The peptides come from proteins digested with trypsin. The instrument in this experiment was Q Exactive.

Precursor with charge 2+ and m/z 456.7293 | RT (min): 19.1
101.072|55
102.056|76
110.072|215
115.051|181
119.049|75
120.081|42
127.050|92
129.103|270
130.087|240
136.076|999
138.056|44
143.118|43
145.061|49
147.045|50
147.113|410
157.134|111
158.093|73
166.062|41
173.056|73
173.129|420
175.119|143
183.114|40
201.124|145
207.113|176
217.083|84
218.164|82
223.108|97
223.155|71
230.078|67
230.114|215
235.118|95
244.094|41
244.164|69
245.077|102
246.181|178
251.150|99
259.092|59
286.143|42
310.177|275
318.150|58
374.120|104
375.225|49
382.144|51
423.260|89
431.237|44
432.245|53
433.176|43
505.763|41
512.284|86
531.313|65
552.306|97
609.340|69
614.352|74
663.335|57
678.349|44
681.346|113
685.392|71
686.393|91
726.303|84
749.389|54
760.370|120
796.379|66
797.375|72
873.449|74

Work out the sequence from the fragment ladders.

The precursor has m/z 456.7293 and charge 2+, which gives a neutral mass of 911.444 Da.

y fragments, read from the C-terminus, starting with one water and one proton (19.018):
y1 147.113: +128.095 = K
y2 246.181: +99.068 = V
y? 432.245: +186.064 = perhaps W, or A + D, or E + G (order unknown)
y? 531.313: +99.068 = V
y? 678.349: +147.036 = M(+15.99)
y? 749.389: +71.040 = A
From the last y ion up to MH+: 163.06 = Y

The steps fix YAM(ox)V<gap 186.064>VK, where a mass stands for residues that they leave open.

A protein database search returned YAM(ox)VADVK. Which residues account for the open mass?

AD weighs 186.064, for the gap of 186.064.
The whole peptide comes to 911.442 Da, against 911.444 measured.

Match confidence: near certain
Peak labels: 129.103 y1-H2O; 130.087 y1-NH3; 136.076 immonium Y; 147.113 y1; 207.113 a2; 246.181 y2; 286.143 internal VAD; 318.150 internal AM(ox)V; 382.144 b3; 432.245 y4; 433.176 internal M(ox)VAD; 531.313 y5; 614.352 y6-CH4SO; 678.349 y6; 685.392 y7-CH4SO; 749.389 y7